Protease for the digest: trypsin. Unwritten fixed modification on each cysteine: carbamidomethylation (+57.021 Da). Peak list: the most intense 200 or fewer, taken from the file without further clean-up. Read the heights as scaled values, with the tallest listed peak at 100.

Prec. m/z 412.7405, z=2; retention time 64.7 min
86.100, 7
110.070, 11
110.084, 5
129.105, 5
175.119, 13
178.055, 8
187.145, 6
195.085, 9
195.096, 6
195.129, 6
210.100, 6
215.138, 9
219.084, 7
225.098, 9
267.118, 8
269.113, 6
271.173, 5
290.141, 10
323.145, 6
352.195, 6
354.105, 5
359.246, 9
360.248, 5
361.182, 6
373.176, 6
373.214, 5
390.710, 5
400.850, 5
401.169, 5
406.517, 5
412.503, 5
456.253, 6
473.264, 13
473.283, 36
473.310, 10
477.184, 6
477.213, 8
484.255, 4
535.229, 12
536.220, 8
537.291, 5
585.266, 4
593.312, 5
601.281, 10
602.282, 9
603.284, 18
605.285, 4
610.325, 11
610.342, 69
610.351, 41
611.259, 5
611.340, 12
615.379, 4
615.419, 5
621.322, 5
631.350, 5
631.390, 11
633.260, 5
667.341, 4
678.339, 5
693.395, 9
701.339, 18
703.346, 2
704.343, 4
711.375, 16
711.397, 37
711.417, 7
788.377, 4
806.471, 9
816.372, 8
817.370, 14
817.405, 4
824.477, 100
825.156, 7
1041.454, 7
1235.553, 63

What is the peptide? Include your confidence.
LTHNAIR
Est. probability: 98%
Runners-up: none

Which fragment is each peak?
824.477 is prec; 610.342 is y5; 711.397 is y6; 473.283 is y4; 175.119 is y1; 611.340 is y5+i; 110.070 is Imm-H; 359.246 is y3; 215.138 is b2; 352.195 is b3; 187.145 is a2; 323.145 is internal-HNA; 456.253 is y4-NH3; 271.173 is y2-NH3; 593.312 is y5-NH3

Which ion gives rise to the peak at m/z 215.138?
Identity of m/z 215.138: b2 - the first 2 residues (LT), charge 1+.

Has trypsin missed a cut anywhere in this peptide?
None.

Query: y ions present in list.
y1, y3, y4, y5 and y6.

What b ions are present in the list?
b2 and b3.